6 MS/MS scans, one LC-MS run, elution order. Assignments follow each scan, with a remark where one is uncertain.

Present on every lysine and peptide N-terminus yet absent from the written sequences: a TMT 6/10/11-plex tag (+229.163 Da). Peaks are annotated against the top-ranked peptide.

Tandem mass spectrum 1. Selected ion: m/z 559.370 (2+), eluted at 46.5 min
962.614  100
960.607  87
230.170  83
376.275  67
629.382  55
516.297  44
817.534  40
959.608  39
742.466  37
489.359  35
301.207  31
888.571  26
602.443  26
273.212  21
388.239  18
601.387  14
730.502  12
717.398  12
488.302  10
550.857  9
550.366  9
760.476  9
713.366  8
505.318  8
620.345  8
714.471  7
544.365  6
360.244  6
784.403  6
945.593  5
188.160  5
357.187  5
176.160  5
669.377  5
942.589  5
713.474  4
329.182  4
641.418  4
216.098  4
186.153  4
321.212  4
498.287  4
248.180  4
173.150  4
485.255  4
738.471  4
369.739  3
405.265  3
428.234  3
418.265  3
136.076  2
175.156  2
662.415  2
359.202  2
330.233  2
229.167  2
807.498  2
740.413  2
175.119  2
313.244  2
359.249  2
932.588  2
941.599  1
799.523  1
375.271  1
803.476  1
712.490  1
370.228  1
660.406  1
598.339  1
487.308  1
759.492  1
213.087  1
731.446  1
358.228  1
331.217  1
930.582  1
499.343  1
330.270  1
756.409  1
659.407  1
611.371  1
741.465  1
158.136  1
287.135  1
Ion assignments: 230.170: cleaved tag, 376.275: y1, 629.382: b5, 516.297: b4, 742.466: b6, 489.359: y2, 602.443: y3, 388.239: b2, 601.387: a5, 730.502: y5, 488.302: a4, 550.857: precursor-17(2+), 550.366: precursor-18(2+), 714.471: a6, 360.244: a2, 713.474: y5-17, 498.287: b4-18, 359.249: y1-17, 370.228: b2-18, 331.217: b1, 611.371: b5-18
Sequence: TGGALIK
Estimated confidence: 35%
Runners-up: anything else - 65%
Neutral mass: 1116.725 Da

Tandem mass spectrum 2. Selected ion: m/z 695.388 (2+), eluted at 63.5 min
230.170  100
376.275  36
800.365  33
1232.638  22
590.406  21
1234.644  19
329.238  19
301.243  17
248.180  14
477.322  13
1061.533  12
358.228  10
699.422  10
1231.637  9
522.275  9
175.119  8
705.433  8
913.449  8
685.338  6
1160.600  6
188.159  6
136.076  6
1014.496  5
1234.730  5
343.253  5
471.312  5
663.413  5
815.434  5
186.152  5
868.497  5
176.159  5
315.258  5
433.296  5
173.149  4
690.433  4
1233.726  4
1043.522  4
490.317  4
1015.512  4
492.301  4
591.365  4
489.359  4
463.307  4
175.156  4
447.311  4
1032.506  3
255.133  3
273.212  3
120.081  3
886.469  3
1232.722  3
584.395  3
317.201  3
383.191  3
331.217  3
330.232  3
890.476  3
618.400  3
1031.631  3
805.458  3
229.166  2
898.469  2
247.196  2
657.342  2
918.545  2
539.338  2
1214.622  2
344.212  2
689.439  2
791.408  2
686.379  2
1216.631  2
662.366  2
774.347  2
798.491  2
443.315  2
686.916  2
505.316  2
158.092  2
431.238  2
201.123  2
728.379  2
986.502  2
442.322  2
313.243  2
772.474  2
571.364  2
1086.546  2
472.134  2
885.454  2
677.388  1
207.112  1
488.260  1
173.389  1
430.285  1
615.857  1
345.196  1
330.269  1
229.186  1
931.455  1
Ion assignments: 230.170: cleaved tag, 376.275: y1, 522.275: b2, 705.433: y4, 685.338: b3, 136.076: imm(Y), 1014.496: b6, 868.497: y5, 331.217: a1, 657.342: a3, 344.212: y4-18(2+), 686.379: precursor-18(2+), 505.316: y2, 986.502: a6, 885.454: b5
Sequence: EYYTVEK
Estimated confidence: 30%
Runners-up: anything else - 70%
Neutral mass: 1388.761 Da

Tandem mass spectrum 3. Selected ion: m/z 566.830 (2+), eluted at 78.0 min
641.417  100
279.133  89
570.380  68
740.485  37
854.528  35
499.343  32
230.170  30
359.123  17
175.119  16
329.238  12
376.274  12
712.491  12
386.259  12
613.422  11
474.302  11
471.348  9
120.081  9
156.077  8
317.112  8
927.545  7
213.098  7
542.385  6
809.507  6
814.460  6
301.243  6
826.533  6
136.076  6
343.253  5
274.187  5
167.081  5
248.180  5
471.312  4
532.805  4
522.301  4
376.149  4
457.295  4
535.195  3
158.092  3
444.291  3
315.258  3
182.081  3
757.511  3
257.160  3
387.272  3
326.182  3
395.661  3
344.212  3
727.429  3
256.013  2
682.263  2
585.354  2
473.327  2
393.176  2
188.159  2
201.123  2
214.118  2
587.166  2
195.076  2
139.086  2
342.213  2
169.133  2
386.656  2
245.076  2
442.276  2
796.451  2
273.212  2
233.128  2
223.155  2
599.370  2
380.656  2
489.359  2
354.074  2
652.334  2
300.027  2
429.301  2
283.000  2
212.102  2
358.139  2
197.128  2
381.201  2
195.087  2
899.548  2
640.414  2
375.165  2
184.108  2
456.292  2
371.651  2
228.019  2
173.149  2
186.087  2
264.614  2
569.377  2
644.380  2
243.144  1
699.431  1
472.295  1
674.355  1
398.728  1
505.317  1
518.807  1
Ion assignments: 641.417: b5, 279.133: y2, 570.380: b4, 740.485: b6, 854.528: b7, 499.343: b3, 230.170: cleaved tag, 329.238: b1, 712.491: a6, 386.259: b2, 613.422: a5, 471.348: a3, 542.385: a4, 301.243: a1, 826.533: a7, 136.076: imm(Y), 376.149: y3-17, 182.081: y1, 393.176: y3, 214.118: int(VN), 212.102: int(NP), 375.165: y3-18, 184.108: int(NP-28)
Sequence: VGLAAVNPY
Estimated confidence: 95%
Share of listed intensity explained: 65% | Bond coverage: 8 of 8 | Neutral mass: 1131.645 Da

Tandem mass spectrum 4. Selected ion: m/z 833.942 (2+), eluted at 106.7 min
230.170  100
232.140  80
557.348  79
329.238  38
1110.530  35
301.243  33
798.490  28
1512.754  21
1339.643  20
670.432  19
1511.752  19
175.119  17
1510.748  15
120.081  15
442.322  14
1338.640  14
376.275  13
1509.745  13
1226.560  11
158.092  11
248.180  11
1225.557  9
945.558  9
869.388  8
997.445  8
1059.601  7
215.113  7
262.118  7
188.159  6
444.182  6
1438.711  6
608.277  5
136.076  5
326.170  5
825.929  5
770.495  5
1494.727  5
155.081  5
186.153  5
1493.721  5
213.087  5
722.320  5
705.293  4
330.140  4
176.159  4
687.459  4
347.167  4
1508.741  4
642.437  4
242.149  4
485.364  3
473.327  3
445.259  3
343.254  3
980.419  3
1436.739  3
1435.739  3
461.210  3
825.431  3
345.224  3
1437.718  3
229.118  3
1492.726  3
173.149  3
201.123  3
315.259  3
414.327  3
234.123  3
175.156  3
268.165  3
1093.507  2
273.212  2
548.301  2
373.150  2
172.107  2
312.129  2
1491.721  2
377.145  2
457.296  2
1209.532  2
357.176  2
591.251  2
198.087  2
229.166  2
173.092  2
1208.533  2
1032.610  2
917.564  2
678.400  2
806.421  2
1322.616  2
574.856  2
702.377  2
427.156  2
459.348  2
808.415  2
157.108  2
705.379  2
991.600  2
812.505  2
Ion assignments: 230.170: cleaved tag, 232.140: y2, 557.348: b3, 329.238: b1, 1110.530: y9, 301.243: a1, 798.490: b5, 1339.643: y11+i, 670.432: b4, 175.119: y1, 120.081: imm(F), 442.322: b2, 1338.640: y11, 1226.560: y10+i, 158.092: y1-17, 1225.557: y10, 945.558: b6, 869.388: y7, 997.445: y8, 1059.601: b7, 215.113: y2-17, 262.118: int(FN), 444.182: y4-17, 608.277: y5, 825.929: precursor-17(2+)+i, 770.495: a5, 722.320: y6, 705.293: y6-17, 330.140: y3-17, 347.167: y3, 642.437: a4, 242.149: int(IQ), 980.419: y8-17, 1436.739: b10+i, 1435.739: b10, 461.210: y4, 825.431: precursor-17(2+), 229.118: int(LD), 201.123: int(LD-28), 414.327: a2, 234.123: int(FN-28), 1093.507: y9-17, 377.145: int(FND), 1209.532: y10-17+i, 357.176: int(DIQ), 591.251: y5-17, 1208.533: y10-17, 917.564: a6, 157.108: y1-18
Sequence: VLDIQFNFNDGR
Estimated confidence: 99%
Share of listed intensity explained: 74% | Bond coverage: 11 of 11 | Neutral mass: 1665.869 Da

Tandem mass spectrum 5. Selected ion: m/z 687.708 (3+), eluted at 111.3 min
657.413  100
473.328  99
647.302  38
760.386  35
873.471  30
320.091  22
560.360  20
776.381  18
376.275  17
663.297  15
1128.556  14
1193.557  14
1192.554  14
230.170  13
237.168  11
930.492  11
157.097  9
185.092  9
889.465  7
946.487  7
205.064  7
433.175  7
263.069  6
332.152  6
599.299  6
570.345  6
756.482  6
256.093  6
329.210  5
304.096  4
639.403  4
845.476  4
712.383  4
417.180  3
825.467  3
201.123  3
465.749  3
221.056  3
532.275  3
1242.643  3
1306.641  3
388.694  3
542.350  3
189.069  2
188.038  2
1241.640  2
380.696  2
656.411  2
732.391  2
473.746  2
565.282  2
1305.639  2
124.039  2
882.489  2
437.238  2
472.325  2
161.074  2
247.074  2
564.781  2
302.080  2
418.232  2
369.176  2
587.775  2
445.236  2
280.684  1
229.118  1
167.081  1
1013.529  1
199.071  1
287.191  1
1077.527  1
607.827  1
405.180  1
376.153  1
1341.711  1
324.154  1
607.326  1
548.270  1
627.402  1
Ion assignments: 657.413: y4, 473.328: y2, 647.302: b4, 760.386: b5, 873.471: b6, 320.091: int(GM[Oxidation]D), 560.360: y3, 376.275: y1, 1128.556: b9-64, 1193.557: b9+i, 1192.554: b9, 230.170: cleaved tag, 237.168: y2(2+), 930.492: b7, 157.097: int(PS-28), 185.092: int(PS), 205.064: int(GM[Oxidation]), 433.175: int(LGM[Oxidation]D), 263.069: int(M[Oxidation]D), 756.482: y5, 329.210: y4(2+), 639.403: y4-18, 845.476: a6, 201.123: int(DL-28), 532.275: b3, 1242.643: b10-64+i, 1306.641: b10+i, 542.350: y3-18, 1241.640: b10-64, 732.391: a5, 1305.639: b10, 418.232: b2, 280.684: y3(2+), 229.118: int(DL), 167.081: int(PS-18), 1013.529: b8-64, 287.191: b1, 1077.527: b8, 376.153: int(M[Oxidation]DL)
Sequence: GMNDLLGM[Oxidation]DLVPSPK
Estimated confidence: 98%
Share of listed intensity explained: 80% | Bond coverage: 14 of 14 | Neutral mass: 2060.102 Da

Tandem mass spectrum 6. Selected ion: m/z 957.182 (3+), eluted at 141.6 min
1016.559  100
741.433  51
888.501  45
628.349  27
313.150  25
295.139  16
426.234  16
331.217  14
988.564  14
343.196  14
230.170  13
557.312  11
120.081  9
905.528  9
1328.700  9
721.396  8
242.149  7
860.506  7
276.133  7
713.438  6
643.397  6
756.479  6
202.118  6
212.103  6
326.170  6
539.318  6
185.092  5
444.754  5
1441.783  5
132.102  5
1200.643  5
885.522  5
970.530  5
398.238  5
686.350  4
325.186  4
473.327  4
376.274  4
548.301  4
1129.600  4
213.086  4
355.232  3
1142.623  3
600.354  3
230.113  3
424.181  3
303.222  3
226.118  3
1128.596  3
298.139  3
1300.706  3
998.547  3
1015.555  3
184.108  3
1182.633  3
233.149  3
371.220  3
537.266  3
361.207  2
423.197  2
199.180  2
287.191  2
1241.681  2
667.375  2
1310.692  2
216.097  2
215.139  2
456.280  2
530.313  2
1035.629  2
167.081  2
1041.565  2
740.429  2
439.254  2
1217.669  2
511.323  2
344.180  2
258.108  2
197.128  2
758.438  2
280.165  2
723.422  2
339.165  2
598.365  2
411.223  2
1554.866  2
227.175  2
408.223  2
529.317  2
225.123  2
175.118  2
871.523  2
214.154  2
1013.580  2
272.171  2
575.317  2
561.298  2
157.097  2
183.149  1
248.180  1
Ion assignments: 230.170: cleaved tag, 643.397: b4, 756.479: b5, 885.522: b6, 970.530: y9, 1129.600: y11+i, 1142.623: b8, 1128.596: y11, 1241.681: y12, 530.313: b3, 1041.565: y10, 175.118: y1, 1013.580: b7, 272.171: y2, 561.298: y5
Sequence: VNSLLEQELNQMLSAPQLATSTPR
Estimated confidence: 90%
Share of listed intensity explained: 9% | Bond coverage: 13 of 23 | Neutral mass: 2868.524 Da
Likely interfering peptide: FGNPLLVQDVENYDPILNPVLNR [z=3] - 548.301: b3, 598.365: y5, 758.438: b5, 871.523: b6, 1035.629: y9, 1441.783: b11

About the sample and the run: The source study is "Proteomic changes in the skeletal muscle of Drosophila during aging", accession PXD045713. Sample species: Drosophila melanogaster. The study asks how the skeletal muscle proteome of Drosophila changes with age, as part of work on the ubiquitin-conjugating enzyme UBE2D/eff in proteostasis. Thoraces from young (1-week) and old (8-week) male w1118 flies (5 biological replicates each) were TMT-labelled, pooled and fractionated, so every run holds all samples. The sample: run type: fraction series; strain: w1118; material: thorax (skeletal muscle), male; mixed conditions: age 1 week and 8 weeks; fraction: 1. For digestion, trypsin was used. The measurements used Orbitrap Fusion as the mass spectrometer and HCD for fragmentation.